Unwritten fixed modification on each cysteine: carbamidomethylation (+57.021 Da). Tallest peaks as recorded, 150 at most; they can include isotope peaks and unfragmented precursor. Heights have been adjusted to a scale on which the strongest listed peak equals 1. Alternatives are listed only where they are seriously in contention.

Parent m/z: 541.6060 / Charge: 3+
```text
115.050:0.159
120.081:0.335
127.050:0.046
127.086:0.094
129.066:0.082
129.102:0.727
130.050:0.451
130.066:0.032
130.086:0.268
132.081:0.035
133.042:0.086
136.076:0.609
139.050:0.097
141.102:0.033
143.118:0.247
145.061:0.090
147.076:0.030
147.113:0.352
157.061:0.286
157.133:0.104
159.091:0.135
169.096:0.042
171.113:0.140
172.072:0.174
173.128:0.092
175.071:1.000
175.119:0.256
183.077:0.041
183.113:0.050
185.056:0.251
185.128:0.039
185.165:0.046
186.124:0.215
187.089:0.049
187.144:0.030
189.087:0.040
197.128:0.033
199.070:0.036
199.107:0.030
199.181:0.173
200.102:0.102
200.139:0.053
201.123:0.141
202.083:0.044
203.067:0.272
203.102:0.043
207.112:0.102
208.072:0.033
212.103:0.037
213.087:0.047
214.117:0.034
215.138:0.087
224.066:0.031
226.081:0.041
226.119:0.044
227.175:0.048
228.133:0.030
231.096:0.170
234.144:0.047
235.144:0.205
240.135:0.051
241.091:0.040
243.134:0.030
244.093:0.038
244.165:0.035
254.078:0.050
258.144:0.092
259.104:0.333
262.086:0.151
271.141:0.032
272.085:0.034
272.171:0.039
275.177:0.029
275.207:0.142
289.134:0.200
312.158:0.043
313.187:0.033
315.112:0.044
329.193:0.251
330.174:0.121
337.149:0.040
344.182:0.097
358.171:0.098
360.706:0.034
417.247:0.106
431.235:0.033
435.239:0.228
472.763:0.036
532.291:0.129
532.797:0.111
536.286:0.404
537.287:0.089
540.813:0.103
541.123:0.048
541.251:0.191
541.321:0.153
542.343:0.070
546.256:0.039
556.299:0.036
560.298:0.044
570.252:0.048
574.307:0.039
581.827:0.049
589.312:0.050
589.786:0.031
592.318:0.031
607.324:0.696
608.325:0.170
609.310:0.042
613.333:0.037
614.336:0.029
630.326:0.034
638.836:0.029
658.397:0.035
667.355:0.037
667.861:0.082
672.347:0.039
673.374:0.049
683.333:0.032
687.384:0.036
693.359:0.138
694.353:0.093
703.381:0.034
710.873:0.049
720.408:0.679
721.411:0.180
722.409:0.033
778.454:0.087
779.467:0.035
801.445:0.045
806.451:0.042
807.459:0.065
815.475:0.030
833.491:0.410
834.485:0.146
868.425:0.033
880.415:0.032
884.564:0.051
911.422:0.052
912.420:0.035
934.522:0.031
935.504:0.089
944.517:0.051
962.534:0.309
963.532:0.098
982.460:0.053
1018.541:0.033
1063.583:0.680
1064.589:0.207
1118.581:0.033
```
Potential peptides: {"DSSGNVTEILATCKK": "99%"}
PTMs: only the fixed ones; Calculated monoisotopic mass: 1621.7981 Da; Explained intensity: 59%; Cleavages seen: 12 of 14; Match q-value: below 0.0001; Observed mass: 1621.796 Da
Identified fragments:
mz,ion
147.113,y(1)
275.207,y(2)
435.239,y(3)
536.286,y(4)
607.324,y(5)
720.408,y(6)
360.706,y(6)++
833.491,y(7)
417.247,y(7)++
962.534,y(8)
1063.583,y(9)
532.291,y(9)++
581.827,y(10)++
667.355,y(12)++
710.873,y(13)++
203.067,b(2)
129.102,y(1)-H2O
130.086,y(1)-NH3
589.312,y(5)-H2O
703.381,y(6)-NH3
815.475,y(7)-H2O
944.517,y(8)-H2O
472.763,y(8)-H2O++
185.056,b(2)-H2O
272.085,b(3)-H2O
175.071,a(2)
127.050,int. SG-H2O
145.061,int. SG
157.133,int. LA-CO
172.072,int. GN
173.128,int. VT-CO
183.113,int. VT-H2O
185.128,int. LA
186.124,int. NV-CO
199.181,int. IL-CO
201.123,int. VT
203.102,int. TE-CO
213.087,int. TE-H2O
214.117,int. NV
215.138,int. EI-CO
227.175,int. IL
231.096,int. TE
241.091,int. SGN-H2O
243.134,int. EI
259.104,int. SGN
262.086,int. TC
271.141,int. GNV
289.134,int. CK
344.182,int. TEI
358.171,int. SGNV
133.042,C(cam) immonium
532.797,y(9)++ 13C
537.287,y(4) 13C
608.325,y(5) 13C
721.411,y(6) 13C
722.409,y(6) 13C2
963.532,y(8) 13C
1064.589,y(9) 13C

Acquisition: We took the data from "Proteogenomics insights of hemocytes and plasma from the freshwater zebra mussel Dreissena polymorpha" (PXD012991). organism=Dreissena polymorpha. Protein cleavage by trypsin. The mass spectrometer used for acquisition was Q Exactive.